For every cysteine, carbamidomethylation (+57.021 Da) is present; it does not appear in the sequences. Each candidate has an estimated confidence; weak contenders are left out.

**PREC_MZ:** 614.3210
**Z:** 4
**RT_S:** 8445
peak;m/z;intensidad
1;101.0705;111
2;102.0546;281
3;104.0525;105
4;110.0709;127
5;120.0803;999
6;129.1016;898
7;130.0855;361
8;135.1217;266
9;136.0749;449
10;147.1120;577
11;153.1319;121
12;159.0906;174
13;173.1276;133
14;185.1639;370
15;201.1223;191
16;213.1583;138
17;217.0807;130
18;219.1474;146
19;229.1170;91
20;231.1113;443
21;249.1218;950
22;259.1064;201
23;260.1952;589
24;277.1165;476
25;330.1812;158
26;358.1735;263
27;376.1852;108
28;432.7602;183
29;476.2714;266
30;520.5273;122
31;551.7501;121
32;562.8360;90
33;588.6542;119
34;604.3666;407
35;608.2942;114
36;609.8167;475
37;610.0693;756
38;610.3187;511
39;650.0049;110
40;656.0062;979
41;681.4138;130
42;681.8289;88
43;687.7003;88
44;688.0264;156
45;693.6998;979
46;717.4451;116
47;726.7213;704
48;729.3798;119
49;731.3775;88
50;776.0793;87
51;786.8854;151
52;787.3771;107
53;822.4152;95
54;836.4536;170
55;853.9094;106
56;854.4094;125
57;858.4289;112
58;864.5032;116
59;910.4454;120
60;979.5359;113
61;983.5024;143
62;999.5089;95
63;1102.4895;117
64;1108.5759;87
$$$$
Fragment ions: 147.11 y1, 260.20 y2, 476.27 y4, 604.37 y5, 717.45 y6, 432.76 y7++, 979.54 y8, 1108.58 y9, 588.65 y14+++, 983.50 y16++, 656.01 y16+++, 693.70 y17+++, 520.53 y17++++, 726.72 y18+++, 277.12 b2, 376.19 b3, 129.10 y1-H2O, 130.09 y1-NH3, 731.38 y12-H2O++, 259.11 b2-H2O, 358.17 b3-H2O, 102.05 a1, 249.12 a2, 609.82 p-H2O++++, 610.07 p-NH3++++, 173.13 internal-IS-CO, 185.16 internal-VI-CO, 201.12 internal-IS, 213.16 internal-VI, 217.08 internal-SE, 120.08 imm(F), 610.32 p-NH3++++ isotope
Candidate: EFVISDRKELEEDFIKSELK
Certainty: 0.99
Modifications: none
Theoretical neutral mass: 2453.2690 Da
Intensity explained: 73%
Cleavages seen: 12 of 19
From protein: Coactosin-like protein (COTL1, Q14019)
Species: Homo sapiens
Measured neutral mass: 2453.255 Da
Residues whose order the peaks leave open: E1-F2, S5-D6, R7-E11, S17-E18

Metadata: The sample originates from Homo sapiens. Q-Exactive Plus LC-MS/MS proteomics of cell lysate; S1-S4 are fractions or sample sets, with 'Neg' and 'Pos' probably denoting set labels. Peptides were generated by digestion with trypsin. These are HCD spectra.